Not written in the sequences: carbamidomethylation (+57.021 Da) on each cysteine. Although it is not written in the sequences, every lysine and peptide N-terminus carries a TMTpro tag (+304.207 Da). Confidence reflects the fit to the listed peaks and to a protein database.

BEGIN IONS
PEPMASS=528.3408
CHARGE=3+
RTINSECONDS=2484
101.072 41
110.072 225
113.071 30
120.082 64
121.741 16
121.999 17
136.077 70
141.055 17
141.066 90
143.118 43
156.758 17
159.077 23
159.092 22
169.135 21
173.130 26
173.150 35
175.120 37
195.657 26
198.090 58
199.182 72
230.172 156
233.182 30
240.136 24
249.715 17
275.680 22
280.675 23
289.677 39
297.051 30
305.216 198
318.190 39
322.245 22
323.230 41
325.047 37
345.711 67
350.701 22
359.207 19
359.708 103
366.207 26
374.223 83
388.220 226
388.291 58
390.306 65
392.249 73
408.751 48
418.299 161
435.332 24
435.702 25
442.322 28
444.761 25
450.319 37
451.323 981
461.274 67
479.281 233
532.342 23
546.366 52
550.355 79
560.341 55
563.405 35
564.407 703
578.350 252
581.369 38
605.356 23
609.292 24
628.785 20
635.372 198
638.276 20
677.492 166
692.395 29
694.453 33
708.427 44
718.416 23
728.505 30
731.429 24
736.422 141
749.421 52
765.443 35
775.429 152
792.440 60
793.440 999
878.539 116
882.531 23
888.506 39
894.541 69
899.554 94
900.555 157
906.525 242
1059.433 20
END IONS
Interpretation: SSVGTGLLLK
Match confidence: 99%
Alternative assignments: none found
Mods: only the fixed ones | Mass error: +3.5 ppm | Explained intensity: 59% | Bond coverage: 9 of 9 | Source protein: Transferrin receptor protein 1 (Tfrc, Q62351) | Position in protein: 422-431 | Species: Mus musculus | Neutral mass: 1582.001 Da
Assigned peaks: 451.323 is y1 | 564.407 is y2 | 677.492 is y3 | 392.249 is b1 | 479.281 is b2 | 578.350 is b3 | 635.372 is b4 | 736.422 is b5 | 793.440 is b6 | 906.525 is b7 | 461.274 is b2-18 | 560.341 is b3-18 | 718.416 is b5-18 | 775.429 is b6-18 | 550.355 is a3 | 708.427 is a5 | 765.443 is a6 | 141.066 is internal GT-18 | 159.077 is internal GT | 305.216 is tag ion

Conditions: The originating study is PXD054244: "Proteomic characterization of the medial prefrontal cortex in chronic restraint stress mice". This sample is of Mus musculus origin. Experimental condition: material: medial prefrontal cortex. The enzyme used for digestion was trypsin. These spectra were measured on Orbitrap Fusion Lumos.